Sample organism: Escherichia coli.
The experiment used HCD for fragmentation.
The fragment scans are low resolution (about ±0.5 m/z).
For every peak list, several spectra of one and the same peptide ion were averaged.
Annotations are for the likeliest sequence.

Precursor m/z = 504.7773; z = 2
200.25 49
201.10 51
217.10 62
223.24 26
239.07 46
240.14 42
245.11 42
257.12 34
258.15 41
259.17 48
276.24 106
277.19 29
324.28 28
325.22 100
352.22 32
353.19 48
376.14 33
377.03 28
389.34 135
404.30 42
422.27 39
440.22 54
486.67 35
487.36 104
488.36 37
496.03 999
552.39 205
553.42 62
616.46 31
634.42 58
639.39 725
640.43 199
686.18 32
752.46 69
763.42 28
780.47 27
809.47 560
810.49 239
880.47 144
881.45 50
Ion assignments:
y2 +TR 276.24
y3 +I 389.34
y4 +Y 552.39
y5 +S 639.39
y6 +L 752.46
y7 +G 809.47
y8 +A 880.47
b2 +QA 200.25
b3 +G 257.12
y2-H2O 258.15
y2-NH3 259.17
b3-H2O 239.07
b4-H2O 352.22
b4-NH3 353.19
b5-NH3 440.22
precursor-H2O++ 496.03
y4 M+1 553.42
y5 M+1 640.43
y7 M+1 810.49
y8 M+1 881.45
Sequences that fit:
- QAGLSYITR [secure]
PTMs: none; Theoretical neutral mass: 1007.5400 Da; Intensity explained: 81%; Cleavages seen: 7 of 8